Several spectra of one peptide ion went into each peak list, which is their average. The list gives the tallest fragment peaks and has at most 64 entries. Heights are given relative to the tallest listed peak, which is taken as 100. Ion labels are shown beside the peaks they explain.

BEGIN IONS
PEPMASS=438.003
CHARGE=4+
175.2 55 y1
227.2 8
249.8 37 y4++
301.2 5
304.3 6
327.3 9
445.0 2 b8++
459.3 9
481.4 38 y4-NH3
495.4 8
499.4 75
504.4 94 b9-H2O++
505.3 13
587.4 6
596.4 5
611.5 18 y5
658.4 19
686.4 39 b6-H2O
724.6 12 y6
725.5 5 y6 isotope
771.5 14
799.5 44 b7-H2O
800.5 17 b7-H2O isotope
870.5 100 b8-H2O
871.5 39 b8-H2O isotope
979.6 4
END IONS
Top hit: ETAQHHLAHLLPLLR [90%]
Mods: none
Chemical formula: C79H129N25O20
Explained intensity: 73%
Backbone bonds with an ion: 5 of 14
Residues whose order the peaks leave open: E1-A8, P12-L14

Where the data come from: Sample source (organism): Zea mays. Precursors were fragmented using HCD. The fragment scans are low resolution (about ±0.5 m/z).